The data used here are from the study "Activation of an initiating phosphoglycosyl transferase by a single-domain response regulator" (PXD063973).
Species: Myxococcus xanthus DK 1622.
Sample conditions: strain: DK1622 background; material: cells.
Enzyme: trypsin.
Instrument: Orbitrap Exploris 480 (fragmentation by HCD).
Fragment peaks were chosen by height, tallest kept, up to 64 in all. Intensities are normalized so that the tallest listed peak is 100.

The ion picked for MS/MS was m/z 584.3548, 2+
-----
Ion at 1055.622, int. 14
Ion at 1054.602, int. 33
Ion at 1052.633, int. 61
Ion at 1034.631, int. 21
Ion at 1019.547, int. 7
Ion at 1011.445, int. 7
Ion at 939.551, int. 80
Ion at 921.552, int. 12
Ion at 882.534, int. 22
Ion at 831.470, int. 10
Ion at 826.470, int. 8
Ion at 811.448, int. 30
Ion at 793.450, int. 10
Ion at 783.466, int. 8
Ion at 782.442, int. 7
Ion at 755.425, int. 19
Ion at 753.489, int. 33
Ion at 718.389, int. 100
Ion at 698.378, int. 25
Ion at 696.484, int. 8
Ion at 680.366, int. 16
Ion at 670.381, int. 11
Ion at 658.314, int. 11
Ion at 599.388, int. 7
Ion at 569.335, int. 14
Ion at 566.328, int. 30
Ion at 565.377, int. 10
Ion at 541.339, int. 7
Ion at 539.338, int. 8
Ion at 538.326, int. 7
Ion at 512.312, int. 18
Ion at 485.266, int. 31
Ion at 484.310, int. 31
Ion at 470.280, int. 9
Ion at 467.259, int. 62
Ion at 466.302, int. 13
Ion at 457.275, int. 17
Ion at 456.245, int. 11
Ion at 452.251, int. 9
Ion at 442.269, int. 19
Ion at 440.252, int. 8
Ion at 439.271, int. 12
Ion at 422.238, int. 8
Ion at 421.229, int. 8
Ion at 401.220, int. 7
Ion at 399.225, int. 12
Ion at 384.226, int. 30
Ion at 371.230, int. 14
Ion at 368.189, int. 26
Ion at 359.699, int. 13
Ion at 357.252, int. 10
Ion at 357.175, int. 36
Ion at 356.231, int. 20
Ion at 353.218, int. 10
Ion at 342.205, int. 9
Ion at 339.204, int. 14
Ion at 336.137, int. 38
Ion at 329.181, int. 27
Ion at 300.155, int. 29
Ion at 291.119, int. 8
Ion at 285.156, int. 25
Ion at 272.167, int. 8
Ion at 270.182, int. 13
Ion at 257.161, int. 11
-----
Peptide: IGEGLVELKLP
Reliability: secure, 99%
Mods: none | Elemental formula: C54H94N12O16 | Mass error: +3.4 ppm | Intensity explained: 43% | Bonds covered: 8 of 10 | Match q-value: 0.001 | Protein match: NADH-quinone oxidoreductase subunit I (nuoI, Q1D8T0) | Residues: 208-218 | Protein's organism: Myxococcus xanthus | Precursor neutral mass: 1166.695 Da | Termini: one end was not made by the enzyme
What each peak is:
357.252 y3 +KLP
599.388 y5 +EL
1054.602 y10
300.155 b3 +IGE
357.175 b4 +G
569.335 b6 +LV
698.378 b7 +E
811.448 b8 +L
939.551 b9 +K
470.280 b9^2
1052.633 b10 +L
452.251 b5-18
680.366 b7-18
793.450 b8-18
921.552 b9-18
1034.631 b10-18
329.181 a4
541.339 a6
670.381 a7
783.466 a8
270.182 int. GLV
342.205 int. LVE
353.218 int. ELK-18
371.230 int. ELK
399.225 int. EGLV
484.310 int. ELKL